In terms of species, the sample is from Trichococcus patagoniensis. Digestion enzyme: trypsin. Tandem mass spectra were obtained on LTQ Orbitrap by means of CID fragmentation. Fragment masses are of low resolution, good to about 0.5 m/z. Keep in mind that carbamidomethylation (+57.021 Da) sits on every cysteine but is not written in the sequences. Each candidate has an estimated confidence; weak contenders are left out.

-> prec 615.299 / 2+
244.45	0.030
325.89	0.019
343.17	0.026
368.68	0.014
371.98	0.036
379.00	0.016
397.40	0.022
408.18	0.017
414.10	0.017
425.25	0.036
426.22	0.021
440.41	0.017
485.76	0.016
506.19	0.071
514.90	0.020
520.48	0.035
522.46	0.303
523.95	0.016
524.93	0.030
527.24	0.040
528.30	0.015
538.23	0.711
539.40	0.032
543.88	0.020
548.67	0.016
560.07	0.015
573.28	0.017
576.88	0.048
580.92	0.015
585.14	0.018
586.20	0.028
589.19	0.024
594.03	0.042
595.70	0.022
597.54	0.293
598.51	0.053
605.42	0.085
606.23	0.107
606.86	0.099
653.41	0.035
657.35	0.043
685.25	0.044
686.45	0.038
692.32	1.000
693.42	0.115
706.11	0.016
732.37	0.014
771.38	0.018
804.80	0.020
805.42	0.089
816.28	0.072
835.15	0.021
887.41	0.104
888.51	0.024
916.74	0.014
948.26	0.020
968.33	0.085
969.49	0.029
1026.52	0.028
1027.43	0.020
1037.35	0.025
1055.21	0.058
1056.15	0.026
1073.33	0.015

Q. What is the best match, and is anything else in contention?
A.
- GERAYDIYSR, probability 0.99

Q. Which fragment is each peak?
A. 343.17 is b3+; 425.25 is y3+; 522.46 is y8++; 538.23 is y4+; 539.40 is y4+ isotope; 606.23 is precursor-H2O++; 653.41 is y5+; 692.32 is b6+; 693.42 is b6+ isotope; 805.42 is b7+; 816.28 is y6+; 887.41 is y7+; 888.51 is y7+ isotope; 968.33 is b8+; 969.49 is b8+ isotope; 1026.52 is y8-NH3+; 1027.43 is y8-NH3+ isotope; 1037.35 is b9-H2O+

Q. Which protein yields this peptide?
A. ATP-dependent Clp protease proteolytic subunit (clpP, A0A2T5IN87), residues 14 to 23.

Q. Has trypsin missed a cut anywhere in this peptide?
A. The sequence shows 1: after R3.